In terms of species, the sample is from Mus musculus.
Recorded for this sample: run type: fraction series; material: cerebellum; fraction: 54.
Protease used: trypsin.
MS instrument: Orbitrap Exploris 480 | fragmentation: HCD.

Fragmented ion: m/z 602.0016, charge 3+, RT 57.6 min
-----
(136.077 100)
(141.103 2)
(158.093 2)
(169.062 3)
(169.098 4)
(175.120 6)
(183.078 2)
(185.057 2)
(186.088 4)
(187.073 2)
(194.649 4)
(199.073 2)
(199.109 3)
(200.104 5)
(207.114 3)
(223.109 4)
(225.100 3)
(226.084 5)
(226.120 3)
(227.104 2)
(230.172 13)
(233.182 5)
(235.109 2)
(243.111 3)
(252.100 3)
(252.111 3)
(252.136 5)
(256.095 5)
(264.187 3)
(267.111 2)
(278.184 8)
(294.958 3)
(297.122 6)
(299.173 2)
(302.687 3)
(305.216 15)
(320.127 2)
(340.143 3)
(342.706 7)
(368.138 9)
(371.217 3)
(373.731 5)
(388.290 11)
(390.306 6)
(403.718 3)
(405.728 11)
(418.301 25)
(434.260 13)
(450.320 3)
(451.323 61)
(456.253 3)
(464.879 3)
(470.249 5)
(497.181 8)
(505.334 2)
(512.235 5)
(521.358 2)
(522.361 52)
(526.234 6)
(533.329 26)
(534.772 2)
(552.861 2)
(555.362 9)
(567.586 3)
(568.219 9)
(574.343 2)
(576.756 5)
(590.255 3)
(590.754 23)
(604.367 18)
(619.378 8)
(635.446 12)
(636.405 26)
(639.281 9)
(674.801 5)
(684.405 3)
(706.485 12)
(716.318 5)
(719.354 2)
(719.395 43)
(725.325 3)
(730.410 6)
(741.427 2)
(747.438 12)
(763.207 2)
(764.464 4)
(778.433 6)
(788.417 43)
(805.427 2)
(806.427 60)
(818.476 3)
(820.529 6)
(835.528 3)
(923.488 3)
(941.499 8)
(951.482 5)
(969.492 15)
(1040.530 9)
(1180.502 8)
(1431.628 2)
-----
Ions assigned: 451.323 is y1 +K[TMTpro], 522.361 is y2 +A, 636.405 is y3 +N, 764.464 is y4 +Q, 434.260 is b1 +[TMTpro]-E, 533.329 is b2 +V, 604.367 is b3 +A, 719.395 is b4 +D, 806.427 is b5 +S, 969.492 is b6 +Y, 1040.530 is b7 +A, 619.378 is y3-NH3, 747.438 is y4-NH3, 818.476 is y5-NH3, 788.417 is b5-H2O, 951.482 is b6-H2O, 505.334 is a2, 778.433 is a5, 941.499 is a6, 158.093 is int. NA-CO, 186.088 is int. NA, 187.073 is int. AD, 200.104 is int. AQ, 207.114 is int. YA-CO, 235.109 is int. YA, 243.111 is int. QN, 136.077 is Imm-Y, 305.216 is intact tag
First choice: [TMTpro]-EVADSYAQNAK[TMTpro]
Conf.: 99%
Other contenders: none close
Theoretical neutral mass: 1802.9660 Da | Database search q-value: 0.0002 | Protein match: STING ER exit protein (Steep1, Q8VDP2) | Protein positions: 173-183